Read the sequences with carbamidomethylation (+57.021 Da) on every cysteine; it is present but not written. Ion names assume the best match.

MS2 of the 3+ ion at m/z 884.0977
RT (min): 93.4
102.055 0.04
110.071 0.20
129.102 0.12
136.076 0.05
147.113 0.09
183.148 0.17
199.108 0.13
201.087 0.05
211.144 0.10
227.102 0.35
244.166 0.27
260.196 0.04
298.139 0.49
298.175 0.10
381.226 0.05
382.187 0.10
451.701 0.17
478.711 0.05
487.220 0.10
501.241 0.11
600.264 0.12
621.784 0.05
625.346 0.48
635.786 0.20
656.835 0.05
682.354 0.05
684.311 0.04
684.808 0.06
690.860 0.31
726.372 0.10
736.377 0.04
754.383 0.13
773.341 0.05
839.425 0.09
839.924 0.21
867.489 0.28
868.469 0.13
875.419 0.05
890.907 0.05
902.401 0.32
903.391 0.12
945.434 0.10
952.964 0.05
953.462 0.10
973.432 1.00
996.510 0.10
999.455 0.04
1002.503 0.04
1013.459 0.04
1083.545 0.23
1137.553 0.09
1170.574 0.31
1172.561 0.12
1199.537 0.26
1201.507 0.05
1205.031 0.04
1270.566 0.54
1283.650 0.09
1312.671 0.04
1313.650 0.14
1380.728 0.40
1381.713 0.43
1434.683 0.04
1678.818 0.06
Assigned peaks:
- y1, 147.113
- y2, 244.166
- y3, 381.226
- y5, 625.346
- y6, 754.383
- y7, 867.489
- y8, 996.510
- y9, 1083.545
- y10, 1170.574
- y11, 1283.650
- y12, 1380.728
- y12 2+, 690.860
- y13 2+, 726.372
- y15 2+, 839.425
- b4, 501.241
- b7, 773.341
- b8, 902.401
- b8 2+, 451.701
- b9, 973.432
- b9 2+, 487.220
- b11, 1199.537
- b11 2+, 600.264
- b12, 1270.566
- b12 2+, 635.786
- b13 2+, 684.311
- b19 2+, 1013.459
- y1-H2O, 129.102
- y6-H2O, 736.377
- y12-NH3 2+, 682.354
- b9-NH3 2+, 478.711
- a9, 945.434
- internal PL-CO, 183.148
- internal PE-CO, 199.108
- internal EA, 201.087
- internal PL, 211.144
- internal PE, 227.102
- internal EAP, 298.139
- internal PLS, 298.175
- internal PFH, 382.187
- imm E, 102.055
- imm H, 110.071
- b13 2+ isotope, 684.808
Likeliest peptide: TRQDGSQEAPEAPLSSELEPFHPK (firm)
Backbone bonds with an ion: 16 of 23 | From protein: Mediator of DNA damage checkpoint protein 1 (MDC1, Q14676) | Order not fixed by the main ion series: T1-D4, G5-Q7, P10-E11, P20-F21

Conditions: Origin (species): Homo sapiens. Experimental condition: method: Q Exactive, LC-MS/MS. Cleaved with trypsin. Fragmentation technique: HCD.